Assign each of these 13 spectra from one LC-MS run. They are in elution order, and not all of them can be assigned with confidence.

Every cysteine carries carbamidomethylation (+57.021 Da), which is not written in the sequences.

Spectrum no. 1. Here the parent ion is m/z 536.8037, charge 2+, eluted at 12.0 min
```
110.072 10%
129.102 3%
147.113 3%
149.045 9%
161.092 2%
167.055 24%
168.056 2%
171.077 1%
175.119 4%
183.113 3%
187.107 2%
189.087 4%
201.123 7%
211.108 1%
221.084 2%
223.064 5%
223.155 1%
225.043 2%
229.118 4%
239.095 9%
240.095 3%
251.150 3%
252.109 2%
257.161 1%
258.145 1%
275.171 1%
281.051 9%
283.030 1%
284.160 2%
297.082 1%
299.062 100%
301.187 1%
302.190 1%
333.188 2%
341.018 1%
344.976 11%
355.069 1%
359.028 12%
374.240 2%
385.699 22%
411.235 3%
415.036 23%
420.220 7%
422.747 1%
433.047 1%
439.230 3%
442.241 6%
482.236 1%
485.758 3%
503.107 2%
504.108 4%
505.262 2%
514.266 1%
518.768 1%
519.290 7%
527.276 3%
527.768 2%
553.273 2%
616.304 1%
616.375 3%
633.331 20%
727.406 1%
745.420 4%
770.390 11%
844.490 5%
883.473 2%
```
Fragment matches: y1 +K = 147.113; y2 +Q = 275.171; y3 +V = 374.240; y4 +K[+114.0429] = 616.375; y5 +E = 745.420; y6 +V = 844.490; y6(2+) = 422.747; b2 +EV = 229.118; y1-H2O = 129.102; y2-H2O = 257.161; y2-NH3 = 258.145; y5-H2O = 727.406; b2-H2O = 211.108; a2 = 201.123
Candidate sequences:
1) EVVEK[+114.0429]VQK (0.90)
Modifications: a diglycine remnant of ubiquitin on K5
Elemental formula: C46H81N13O16
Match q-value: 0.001
Species: Phaffia rhodozyma

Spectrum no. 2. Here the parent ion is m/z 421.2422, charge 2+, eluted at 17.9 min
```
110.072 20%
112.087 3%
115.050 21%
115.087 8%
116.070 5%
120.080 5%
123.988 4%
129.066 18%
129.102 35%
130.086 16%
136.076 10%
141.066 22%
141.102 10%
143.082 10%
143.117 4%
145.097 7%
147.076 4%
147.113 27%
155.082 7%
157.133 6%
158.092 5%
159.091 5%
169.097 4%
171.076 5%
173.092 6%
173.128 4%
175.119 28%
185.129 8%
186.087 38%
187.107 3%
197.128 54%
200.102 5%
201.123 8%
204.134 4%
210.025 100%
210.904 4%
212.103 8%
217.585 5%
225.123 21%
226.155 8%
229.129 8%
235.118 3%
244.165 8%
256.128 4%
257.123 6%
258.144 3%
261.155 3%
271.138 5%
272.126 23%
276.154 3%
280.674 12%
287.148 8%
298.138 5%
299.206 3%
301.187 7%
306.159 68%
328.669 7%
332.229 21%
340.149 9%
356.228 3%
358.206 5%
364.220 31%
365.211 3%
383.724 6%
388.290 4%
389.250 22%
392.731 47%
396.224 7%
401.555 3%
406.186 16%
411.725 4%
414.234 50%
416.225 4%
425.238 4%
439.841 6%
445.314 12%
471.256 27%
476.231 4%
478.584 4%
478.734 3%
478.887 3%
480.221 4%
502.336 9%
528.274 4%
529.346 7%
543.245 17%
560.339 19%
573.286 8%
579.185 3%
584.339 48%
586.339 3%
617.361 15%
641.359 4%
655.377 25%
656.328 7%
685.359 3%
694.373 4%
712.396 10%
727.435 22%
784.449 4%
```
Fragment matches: y1 +R = 175.119; y3 +LT = 389.250; y4 +L = 502.336; y5 +D = 617.361; b2 +[-17.0265]-QL = 225.123; b3 +D = 340.149; y1-NH3 = 158.092; a2 = 197.128; immonium R-NH3 = 112.087
Candidate sequences:
1) [-17.0265]-QLDLLTR (0.90)
Modifications: cyclisation to pyroglutamate on the N-terminus
Elemental formula: C37H64N10O12
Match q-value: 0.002
Species: Phaffia rhodozyma

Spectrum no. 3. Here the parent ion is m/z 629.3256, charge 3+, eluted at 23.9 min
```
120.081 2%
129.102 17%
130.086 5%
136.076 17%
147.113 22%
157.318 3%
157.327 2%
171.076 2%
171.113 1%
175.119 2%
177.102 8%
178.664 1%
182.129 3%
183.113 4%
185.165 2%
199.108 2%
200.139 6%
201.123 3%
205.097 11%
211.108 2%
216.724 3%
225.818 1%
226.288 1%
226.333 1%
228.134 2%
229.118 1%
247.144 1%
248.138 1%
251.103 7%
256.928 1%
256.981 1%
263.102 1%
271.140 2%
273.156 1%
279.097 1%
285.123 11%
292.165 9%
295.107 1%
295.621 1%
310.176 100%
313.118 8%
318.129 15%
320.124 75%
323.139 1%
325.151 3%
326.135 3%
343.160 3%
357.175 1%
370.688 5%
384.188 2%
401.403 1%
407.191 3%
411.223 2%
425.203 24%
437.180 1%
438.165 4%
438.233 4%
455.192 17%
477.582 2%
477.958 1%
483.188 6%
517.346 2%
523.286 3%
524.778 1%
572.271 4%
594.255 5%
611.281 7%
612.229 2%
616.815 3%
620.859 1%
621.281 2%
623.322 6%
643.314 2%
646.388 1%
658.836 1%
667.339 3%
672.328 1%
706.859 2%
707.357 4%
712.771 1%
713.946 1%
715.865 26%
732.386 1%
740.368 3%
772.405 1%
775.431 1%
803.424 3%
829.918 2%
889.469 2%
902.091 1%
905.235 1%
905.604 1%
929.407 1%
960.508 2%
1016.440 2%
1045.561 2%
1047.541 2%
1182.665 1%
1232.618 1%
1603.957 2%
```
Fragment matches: y1 +K = 147.113; y3 +K[+114.0429]K = 517.346; y4 +E = 646.388; y5 +E = 775.431; y6 +N = 889.469; y7 +A = 960.508; y8 +S = 1047.541; y10 +GQ = 1232.618; y10(2+) = 616.815; y11(2+) +T = 667.339; y12(2+) +P = 715.865; y13(2+) +I = 772.405; y14(2+) +D = 829.918; b2 +QV = 228.134; b3 +D = 343.160; y1-H2O = 129.102; y1-NH3 = 130.086; y12-H2O(2+) = 706.859; y12-NH3(2+) = 707.357; b2-NH3 = 211.108; b3-H2O = 325.151; b3-NH3 = 326.135; b4-H2O = 438.233; a2 = 200.139; precursor-H2O(3+) = 623.322
Candidate sequences:
1) QVDIPTGQSANEEK[+114.0429]KK (0.70)
2) QVDIPTGQSANEEKK[+114.0429]K (0.30)
The site of the modification is ambiguous.
Species: Phaffia rhodozyma

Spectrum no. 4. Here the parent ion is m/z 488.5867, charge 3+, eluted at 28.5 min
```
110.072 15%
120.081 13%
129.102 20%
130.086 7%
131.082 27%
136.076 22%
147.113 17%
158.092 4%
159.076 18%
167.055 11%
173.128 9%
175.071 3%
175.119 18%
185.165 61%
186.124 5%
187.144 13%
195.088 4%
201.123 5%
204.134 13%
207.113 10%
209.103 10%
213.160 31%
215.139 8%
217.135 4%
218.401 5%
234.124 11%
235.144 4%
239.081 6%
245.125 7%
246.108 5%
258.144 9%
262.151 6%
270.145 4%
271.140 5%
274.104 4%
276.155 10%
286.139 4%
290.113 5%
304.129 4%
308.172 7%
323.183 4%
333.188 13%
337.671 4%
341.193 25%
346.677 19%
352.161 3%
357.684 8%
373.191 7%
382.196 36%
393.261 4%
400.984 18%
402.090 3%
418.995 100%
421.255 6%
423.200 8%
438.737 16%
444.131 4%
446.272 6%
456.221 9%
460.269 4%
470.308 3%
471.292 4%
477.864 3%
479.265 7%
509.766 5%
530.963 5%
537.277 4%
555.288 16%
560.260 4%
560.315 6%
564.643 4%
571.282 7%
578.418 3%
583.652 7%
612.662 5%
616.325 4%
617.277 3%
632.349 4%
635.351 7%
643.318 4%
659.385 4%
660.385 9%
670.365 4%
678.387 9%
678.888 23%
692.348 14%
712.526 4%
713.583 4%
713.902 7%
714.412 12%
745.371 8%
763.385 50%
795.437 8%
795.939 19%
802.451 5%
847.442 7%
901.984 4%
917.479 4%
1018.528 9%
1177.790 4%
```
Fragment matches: y1 +R = 175.119; y2 +S = 262.151; y3 +A = 333.188; y4 +L = 446.272; y5 +N = 560.315; y6 +K[+114.0429] = 802.451; y7 +D = 917.479; y8 +T = 1018.528; y8(2+) = 509.766; b2 +SA = 159.076; b3 +S = 246.108; y1-NH3 = 158.092; y2-NH3 = 245.125; a2 = 131.082
Candidate sequences:
1) SASSITDK[+114.0429]NLASR (0.90)
Modifications: a diglycine remnant of ubiquitin on K8
Elemental formula: C58H102N20O24
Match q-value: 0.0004
Species: Phaffia rhodozyma

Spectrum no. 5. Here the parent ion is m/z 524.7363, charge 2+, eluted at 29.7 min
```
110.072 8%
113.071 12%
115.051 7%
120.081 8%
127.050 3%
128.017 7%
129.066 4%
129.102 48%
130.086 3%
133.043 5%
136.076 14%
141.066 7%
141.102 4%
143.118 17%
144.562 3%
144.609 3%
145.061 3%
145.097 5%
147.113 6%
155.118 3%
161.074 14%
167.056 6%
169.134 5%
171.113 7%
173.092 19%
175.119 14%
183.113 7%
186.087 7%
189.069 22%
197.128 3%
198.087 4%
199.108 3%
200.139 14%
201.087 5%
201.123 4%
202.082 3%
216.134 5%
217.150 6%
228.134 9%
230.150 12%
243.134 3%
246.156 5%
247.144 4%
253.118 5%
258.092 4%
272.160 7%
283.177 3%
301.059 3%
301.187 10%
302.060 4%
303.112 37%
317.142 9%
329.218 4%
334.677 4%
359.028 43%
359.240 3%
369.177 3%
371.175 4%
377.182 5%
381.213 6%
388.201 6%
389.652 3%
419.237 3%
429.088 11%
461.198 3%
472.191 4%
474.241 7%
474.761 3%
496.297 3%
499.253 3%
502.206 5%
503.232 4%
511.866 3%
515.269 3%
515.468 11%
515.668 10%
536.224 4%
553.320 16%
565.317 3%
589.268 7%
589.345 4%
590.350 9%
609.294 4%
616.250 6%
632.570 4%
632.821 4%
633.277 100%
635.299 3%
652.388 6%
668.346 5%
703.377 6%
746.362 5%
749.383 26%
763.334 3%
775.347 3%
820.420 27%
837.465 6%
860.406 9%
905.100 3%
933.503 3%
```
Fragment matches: y1 +R = 175.119; y4 +CNS = 536.224; y5 +P = 633.277; y5(2+) = 317.142; y6 +I = 746.362; y7 +N = 860.406; b2 +GM = 189.069; b3 +N = 303.112; y5-NH3 = 616.250; a2 = 161.074; internal-IPC = 371.175; immonium C(cam) = 133.043
Candidate sequences:
1) GMNIPCNSR (0.99)
Modifications: only the fixed ones
Elemental formula: C40H69N15O14S2
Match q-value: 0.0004
Species: Phaffia rhodozyma

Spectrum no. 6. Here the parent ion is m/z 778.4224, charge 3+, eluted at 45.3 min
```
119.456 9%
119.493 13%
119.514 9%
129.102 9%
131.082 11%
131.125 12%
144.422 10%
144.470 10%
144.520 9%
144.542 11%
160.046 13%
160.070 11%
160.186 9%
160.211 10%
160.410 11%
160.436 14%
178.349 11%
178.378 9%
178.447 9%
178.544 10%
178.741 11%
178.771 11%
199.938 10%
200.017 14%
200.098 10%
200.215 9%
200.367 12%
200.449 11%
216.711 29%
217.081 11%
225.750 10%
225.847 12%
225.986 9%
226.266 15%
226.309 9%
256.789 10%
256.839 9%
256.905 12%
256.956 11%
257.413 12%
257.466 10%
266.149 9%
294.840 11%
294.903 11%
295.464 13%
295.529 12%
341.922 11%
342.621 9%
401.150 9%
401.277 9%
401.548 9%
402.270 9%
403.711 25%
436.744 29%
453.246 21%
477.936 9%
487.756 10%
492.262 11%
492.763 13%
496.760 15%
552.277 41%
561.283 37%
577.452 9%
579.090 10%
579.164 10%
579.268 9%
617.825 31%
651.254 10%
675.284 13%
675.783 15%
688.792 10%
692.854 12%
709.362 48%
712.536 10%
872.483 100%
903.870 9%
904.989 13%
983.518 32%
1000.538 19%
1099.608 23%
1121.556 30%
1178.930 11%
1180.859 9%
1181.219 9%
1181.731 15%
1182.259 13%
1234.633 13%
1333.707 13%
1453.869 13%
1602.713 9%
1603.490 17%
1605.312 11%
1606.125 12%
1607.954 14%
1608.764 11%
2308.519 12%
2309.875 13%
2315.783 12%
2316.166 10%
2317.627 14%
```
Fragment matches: y6 = 872.483; y6(2+) = 436.744; y7 +Q = 1000.538; y8 +V = 1099.608; b7 = 709.362; b8(2+) +P = 403.711; b9(2+) +V = 453.246; b10(2+) +S = 496.760; b11 +E = 1121.556; b11(2+) = 561.283; b12 +L = 1234.633; b12(2+) = 617.825; b13 +V = 1333.707; y1-H2O = 129.102; y7-NH3 = 983.518; y7-NH3(2+) = 492.262; b10-H2O(2+) = 487.756; b11-H2O(2+) = 552.277; y7-NH3(2+) iso1 = 492.763
Candidate sequences:
1) RPEAPSAPVSELVQPEEK[+114.0429]KK (0.50)
2) RPEAPSAPVSELVQPEEKK[+114.0429]K (0.35)
The site of the modification is ambiguous.
Species: Phaffia rhodozyma

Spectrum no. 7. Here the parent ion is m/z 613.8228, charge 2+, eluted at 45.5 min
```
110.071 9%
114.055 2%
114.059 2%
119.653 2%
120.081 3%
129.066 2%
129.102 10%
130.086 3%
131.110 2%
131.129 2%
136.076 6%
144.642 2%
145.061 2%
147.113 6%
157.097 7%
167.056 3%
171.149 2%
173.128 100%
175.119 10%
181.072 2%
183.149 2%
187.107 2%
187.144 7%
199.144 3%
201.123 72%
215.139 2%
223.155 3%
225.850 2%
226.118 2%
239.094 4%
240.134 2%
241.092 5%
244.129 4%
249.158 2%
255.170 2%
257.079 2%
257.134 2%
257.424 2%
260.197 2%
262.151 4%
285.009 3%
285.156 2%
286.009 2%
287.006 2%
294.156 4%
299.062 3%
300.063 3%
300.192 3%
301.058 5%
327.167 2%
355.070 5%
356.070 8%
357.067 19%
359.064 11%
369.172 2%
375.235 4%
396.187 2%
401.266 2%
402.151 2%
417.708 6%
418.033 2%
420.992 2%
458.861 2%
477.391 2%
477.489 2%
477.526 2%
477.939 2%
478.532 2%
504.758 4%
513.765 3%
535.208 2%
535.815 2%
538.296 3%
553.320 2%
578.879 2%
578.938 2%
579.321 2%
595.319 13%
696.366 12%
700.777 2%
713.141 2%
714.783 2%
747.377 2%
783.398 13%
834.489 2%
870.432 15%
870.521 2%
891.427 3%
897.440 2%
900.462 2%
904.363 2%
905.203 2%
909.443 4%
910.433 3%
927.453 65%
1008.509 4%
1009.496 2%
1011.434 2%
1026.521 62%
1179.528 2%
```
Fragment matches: y1 +R = 175.119; y2 +S = 262.151; y3 +L = 375.235; y4 +Y = 538.296; y5 +G = 595.319; y6 +T = 696.366; y7 +S = 783.398; y8 +S = 870.432; y9 +G = 927.453; y10 +V = 1026.521; y10(2+) = 513.765; b2 +TV = 201.123; b3 +V = 300.192; y9-H2O = 909.443; y9-NH3 = 910.433; y10-H2O = 1008.509; y10-NH3 = 1009.496; y10-H2O(2+) = 504.758; a2 = 173.128; internal-VG-CO = 129.102; internal-GS = 145.061; internal-VG = 157.097; internal-VV-CO = 171.149; internal-VV = 199.144; internal-VGS-H2O = 226.118; internal-VGS = 244.129; immonium Y = 136.076
Candidate sequences:
1) TVVGSSTGYLSR (0.99)
Modifications: none
Elemental formula: C52H87N15O19
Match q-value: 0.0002
Species: Phaffia rhodozyma

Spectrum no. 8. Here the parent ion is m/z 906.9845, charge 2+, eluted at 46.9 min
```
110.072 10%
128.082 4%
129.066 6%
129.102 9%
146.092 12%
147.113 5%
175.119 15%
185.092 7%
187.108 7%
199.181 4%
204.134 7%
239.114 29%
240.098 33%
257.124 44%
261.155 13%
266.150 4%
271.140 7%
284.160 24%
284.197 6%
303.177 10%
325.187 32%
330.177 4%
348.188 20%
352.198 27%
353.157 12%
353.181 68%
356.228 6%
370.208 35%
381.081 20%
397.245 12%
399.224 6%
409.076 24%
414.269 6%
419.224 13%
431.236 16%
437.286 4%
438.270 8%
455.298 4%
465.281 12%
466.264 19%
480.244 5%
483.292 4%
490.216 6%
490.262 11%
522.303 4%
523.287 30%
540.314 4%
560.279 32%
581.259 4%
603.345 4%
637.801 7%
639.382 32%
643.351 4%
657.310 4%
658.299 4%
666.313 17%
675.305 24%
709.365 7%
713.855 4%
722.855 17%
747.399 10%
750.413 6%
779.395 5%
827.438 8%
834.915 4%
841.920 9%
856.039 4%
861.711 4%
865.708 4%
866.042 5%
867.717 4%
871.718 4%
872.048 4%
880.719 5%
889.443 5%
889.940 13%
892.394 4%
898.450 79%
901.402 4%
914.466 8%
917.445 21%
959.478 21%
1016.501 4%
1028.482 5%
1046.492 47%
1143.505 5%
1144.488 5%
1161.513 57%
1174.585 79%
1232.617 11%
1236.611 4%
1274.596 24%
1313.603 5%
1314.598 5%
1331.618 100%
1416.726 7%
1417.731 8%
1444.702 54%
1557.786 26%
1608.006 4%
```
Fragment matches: y1 +R = 175.119; y6 = 643.351; y8 +PS = 827.438; y9 +S = 914.466; y11 +PY = 1174.585; y12 +K[+114.0429] = 1416.726; b2 +SP = 185.092; b3 +V = 284.160; b4 +L = 397.245; b5 +K[+114.0429] = 639.382; b3-H2O = 266.150; y12 iso1 = 1417.731
Candidate sequences:
1) SPVLK[+114.0429]PYSPSPGQVSR (0.90)
Modifications: a diglycine remnant of ubiquitin on K5
Elemental formula: C80H129N23O25
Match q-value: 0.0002
Species: Phaffia rhodozyma

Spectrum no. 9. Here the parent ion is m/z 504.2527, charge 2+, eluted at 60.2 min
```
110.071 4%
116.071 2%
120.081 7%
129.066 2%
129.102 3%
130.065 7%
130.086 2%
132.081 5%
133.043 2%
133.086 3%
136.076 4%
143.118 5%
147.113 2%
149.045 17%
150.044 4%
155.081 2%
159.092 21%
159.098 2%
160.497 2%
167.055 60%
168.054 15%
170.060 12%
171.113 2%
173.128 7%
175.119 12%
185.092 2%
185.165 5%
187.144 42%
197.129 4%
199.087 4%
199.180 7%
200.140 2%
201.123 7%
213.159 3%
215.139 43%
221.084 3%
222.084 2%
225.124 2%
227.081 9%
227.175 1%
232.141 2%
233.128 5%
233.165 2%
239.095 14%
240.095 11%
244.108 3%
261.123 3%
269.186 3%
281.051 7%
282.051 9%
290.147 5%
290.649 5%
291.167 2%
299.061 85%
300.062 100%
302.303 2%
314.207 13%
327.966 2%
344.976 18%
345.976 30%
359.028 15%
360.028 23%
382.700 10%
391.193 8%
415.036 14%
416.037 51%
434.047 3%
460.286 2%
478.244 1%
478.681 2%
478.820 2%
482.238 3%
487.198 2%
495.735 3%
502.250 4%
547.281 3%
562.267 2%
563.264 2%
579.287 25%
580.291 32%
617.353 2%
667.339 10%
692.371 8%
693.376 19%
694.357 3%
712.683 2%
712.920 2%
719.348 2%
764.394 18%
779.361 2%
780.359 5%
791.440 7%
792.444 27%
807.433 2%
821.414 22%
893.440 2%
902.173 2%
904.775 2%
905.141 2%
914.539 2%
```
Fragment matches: y1 +R = 175.119; y3 +SE = 391.193; y5 +YL = 667.339; y6 +P = 764.394; y6(2+) = 382.700; y7 +G = 821.414; b2 +WG = 244.108; precursor-NH3(2+) = 495.735; immonium Y = 136.076; immonium W = 159.092
Candidate sequences:
1) WGPYLSER (0.90)
Modifications: none
Elemental formula: C47H66N12O13
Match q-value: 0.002
Species: Phaffia rhodozyma

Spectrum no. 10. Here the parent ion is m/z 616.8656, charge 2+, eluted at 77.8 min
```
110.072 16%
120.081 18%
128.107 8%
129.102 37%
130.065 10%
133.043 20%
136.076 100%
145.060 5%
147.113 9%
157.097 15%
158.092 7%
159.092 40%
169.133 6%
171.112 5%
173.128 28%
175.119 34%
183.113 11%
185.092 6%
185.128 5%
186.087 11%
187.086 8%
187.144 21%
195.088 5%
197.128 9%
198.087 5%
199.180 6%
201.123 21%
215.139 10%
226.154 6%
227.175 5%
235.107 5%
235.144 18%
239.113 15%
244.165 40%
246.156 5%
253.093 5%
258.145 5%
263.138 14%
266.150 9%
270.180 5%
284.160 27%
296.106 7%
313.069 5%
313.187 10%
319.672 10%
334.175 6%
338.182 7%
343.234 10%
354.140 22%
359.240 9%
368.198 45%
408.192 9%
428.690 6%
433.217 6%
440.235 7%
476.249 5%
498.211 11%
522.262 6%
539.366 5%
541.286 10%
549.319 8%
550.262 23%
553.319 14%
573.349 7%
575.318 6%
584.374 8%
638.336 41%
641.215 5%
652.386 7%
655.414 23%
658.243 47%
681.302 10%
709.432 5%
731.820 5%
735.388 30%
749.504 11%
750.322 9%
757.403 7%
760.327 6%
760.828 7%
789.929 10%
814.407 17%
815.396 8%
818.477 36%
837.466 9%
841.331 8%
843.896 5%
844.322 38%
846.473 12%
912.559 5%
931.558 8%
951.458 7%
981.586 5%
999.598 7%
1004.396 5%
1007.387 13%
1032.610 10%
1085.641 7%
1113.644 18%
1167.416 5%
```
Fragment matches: y1 +K = 147.113; y2 +P = 244.165; y3 +V = 343.234; y5 +LQ = 584.374; y6 +A = 655.414; y7 +Y = 818.477; y8 +L = 931.558; y9 +T = 1032.610; b2 +VT = 201.123; y1-H2O = 129.102; y2-H2O = 226.154; b2-H2O = 183.113; b3-H2O = 284.160; a2 = 173.128; internal-ALQ = 313.187; internal-YALQ = 476.249; immonium Y = 136.076
Candidate sequences:
1) VTTLYALQVPK (0.99)
Modifications: none
Elemental formula: C58H97N13O16
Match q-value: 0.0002
Likely interfering peptide: THDPVMCYWCCYR (3+, m/z 616.58): y1 = 175.119; b2 = 239.113; y2 = 338.182; b3 = 354.140; y3 = 498.211; b5 = 550.262; y4 = 658.243; b6 = 681.302; b7 = 841.331; y5 = 844.322; b8 = 1004.396; y6 = 1007.387; y7 = 1167.416

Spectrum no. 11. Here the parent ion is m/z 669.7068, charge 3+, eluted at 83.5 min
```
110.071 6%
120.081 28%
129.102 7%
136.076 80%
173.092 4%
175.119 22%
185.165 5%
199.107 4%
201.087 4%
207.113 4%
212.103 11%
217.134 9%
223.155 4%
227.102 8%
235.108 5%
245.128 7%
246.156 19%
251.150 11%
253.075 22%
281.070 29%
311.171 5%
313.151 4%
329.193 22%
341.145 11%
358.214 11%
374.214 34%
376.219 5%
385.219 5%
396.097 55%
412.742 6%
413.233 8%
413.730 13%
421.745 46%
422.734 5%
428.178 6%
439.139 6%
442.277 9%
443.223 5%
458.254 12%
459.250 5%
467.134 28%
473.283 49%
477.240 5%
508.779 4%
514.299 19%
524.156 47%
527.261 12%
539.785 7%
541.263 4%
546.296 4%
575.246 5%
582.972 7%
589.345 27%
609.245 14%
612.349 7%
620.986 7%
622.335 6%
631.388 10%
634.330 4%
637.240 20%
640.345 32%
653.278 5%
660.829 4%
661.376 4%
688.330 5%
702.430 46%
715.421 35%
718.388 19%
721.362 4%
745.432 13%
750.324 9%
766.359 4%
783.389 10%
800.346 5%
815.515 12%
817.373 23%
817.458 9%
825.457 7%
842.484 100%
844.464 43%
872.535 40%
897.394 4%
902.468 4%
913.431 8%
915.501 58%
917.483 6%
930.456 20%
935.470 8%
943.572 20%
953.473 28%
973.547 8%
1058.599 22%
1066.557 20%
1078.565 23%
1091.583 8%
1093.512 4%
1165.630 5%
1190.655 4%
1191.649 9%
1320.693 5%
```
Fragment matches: y5 = 514.299; y7 +GF = 718.388; y8 +V = 817.458; y10 +GV = 973.547; b2 +HL = 251.150; b6 = 634.330; b7 +S = 721.362; b11 = 1091.583; b11(2+) = 546.296; b12 +V = 1190.655; y1-H2O = 129.102; b9-H2O = 917.483; b9-H2O(2+) = 459.250; b10-H2O(2+) = 508.779; a2 = 223.155; immonium H = 110.071; immonium F = 120.081
Candidate sequences:
1) HLPTGQSLTVGVVGFPNVGK (0.90)
Modifications: none
Elemental formula: C91H147N25O26
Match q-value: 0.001
Species: Phaffia rhodozyma

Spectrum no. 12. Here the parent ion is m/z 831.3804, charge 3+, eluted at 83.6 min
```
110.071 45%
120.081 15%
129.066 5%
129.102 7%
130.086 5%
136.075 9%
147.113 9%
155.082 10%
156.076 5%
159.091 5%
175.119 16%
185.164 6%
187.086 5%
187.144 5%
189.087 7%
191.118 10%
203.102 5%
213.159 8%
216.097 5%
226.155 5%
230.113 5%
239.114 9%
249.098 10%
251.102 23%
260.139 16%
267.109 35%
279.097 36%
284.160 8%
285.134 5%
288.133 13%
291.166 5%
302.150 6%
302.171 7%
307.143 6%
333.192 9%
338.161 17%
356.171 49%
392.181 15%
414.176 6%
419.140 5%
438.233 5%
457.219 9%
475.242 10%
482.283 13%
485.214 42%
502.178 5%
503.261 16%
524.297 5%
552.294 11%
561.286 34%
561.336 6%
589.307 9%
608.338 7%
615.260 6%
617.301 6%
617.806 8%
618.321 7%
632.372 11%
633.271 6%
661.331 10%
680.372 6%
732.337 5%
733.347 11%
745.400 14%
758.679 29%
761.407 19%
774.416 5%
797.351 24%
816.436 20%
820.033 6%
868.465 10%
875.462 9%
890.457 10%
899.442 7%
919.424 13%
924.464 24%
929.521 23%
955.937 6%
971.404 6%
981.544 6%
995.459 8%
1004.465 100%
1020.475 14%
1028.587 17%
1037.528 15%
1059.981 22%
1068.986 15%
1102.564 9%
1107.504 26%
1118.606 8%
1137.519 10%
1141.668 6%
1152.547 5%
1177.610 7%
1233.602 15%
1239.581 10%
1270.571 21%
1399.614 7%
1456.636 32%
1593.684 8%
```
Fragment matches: y1 +R = 175.119; y5 = 561.336; y6 +A = 632.372; y8 +EE = 890.457; y9 +F = 1037.528; y10 +D = 1152.547; y11 +S = 1239.581; y12 +C = 1399.614; y13 +G = 1456.636; y14 +H = 1593.684; y14(2+) = 797.351; y17(2+) +GFL = 955.937; y18(2+) +P = 1004.465; y19(2+) +E = 1068.986; y20(2+) +H = 1137.519; y20(3+) = 758.679; b3 +AFH = 356.171; b4 +E = 485.214; b8 = 899.442; y18-H2O(2+) = 995.459; y19-H2O(2+) = 1059.981; b3-H2O = 338.161; a2 = 191.118; a4 = 457.219; internal-PGF = 302.150; internal-FHE = 414.176; internal-PGFLH = 552.294; immonium H = 110.071; immonium F = 120.081
Candidate sequences:
1) AFHEPGFLHGCSDFEEASSVLR (0.99)
Modifications: only the fixed ones
Elemental formula: C110H158N30O35S
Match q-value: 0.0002
Species: Phaffia rhodozyma

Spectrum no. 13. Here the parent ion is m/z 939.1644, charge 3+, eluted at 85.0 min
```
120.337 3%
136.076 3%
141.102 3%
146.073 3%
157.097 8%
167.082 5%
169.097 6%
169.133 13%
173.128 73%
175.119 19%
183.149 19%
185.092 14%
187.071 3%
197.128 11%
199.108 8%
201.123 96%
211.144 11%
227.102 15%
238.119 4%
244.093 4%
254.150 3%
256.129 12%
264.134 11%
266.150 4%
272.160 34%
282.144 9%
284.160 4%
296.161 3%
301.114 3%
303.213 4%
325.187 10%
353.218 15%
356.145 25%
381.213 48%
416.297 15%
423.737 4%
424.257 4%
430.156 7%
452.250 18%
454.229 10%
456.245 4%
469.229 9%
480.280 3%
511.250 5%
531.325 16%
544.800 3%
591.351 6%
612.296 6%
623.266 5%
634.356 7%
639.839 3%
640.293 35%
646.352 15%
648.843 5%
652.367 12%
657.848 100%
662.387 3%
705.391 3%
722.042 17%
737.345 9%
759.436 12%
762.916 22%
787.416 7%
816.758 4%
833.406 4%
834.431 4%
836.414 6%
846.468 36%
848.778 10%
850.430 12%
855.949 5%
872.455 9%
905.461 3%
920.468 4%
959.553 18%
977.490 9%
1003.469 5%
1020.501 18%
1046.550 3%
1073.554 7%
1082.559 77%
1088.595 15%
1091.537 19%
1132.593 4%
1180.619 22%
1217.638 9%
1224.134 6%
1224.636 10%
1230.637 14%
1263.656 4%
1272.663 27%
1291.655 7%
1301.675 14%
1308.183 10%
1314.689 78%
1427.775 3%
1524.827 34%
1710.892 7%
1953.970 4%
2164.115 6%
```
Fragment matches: y1 +R = 175.119; y2 +K = 303.213; y3 +I = 416.297; y4 +D = 531.325; y5 +D = 646.352; y6 +I = 759.436; y7 +S = 846.468; y7(2+) = 423.737; y8 +L = 959.553; y8(2+) = 480.280; y9 +E = 1088.595; y9(2+) = 544.800; y10 +E = 1217.638; y11 +P = 1314.689; y11(2+) = 657.848; y12 +L = 1427.775; y13 +P = 1524.827; y13(2+) = 762.916; y15 +GE = 1710.892; y15(2+) = 855.949; y16(2+) +E = 920.468; y17 +N = 1953.970; y17(2+) = 977.490; y19 +PI = 2164.115; y19(2+) = 1082.559; y21(2+) +PV = 1180.619; y22(2+) +S = 1224.134; y23(2+) +P = 1272.663; y23(3+) = 848.778; y24(2+) +A = 1308.183; y24(3+) = 872.455; b2 +TV = 201.123; b3 +A = 272.160; b5 +PS = 456.245; b7 +PV = 652.367; b13 = 1291.655; y11-H2O(2+) = 648.843; y12-H2O(2+) = 705.391; y19-H2O(2+) = 1073.554; y23-H2O(2+) = 1263.656; b3-H2O = 254.150; b7-H2O = 634.356; a2 = 173.128; internal-AP-CO = 141.102; internal-PS-CO = 157.097; internal-PS-H2O = 167.082; internal-AP = 169.097; internal-PV-CO = 169.133; internal-PI-CO = 183.149; internal-PS = 185.092; internal-EG = 187.071; internal-PV = 197.128; internal-EP-CO = 199.108; internal-PI = 211.144; internal-EP = 227.102; internal-APS-H2O = 238.119; internal-NE = 244.093; internal-APS = 256.129; internal-PSP-H2O = 264.134; internal-SPV-H2O = 266.150; internal-PSP = 282.144; internal-SPV = 284.160; internal-NEG = 301.114; internal-PIN = 325.187; internal-PEE = 356.145; internal-PSPV = 381.213; internal-VPIN = 424.257; internal-NEGE = 430.156; internal-PINE = 454.229; internal-LPEE = 469.229; internal-PINEG = 511.250; internal-PSPVPI = 591.351; internal-PINEGE = 640.293; y22(2+) iso1 = 1224.636
Candidate sequences:
1) TVAPSPVPINEGEPLPEELSIDDIKR (0.99)
Modifications: none
Elemental formula: C124H203N31O43
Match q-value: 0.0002
Species: Phaffia rhodozyma

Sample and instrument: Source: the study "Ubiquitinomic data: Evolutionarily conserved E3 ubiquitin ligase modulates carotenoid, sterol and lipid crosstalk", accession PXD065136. The sample under study is from Phaffia rhodozyma. Conditions of this sample: strain: CBS 6938; genotype: wild type; material: cells; time: 12 h culture; extract: K-ε-GG ubiquitin remnant peptide enrichment. Digested with trypsin. Instrument: Q Exactive HF-X, HCD.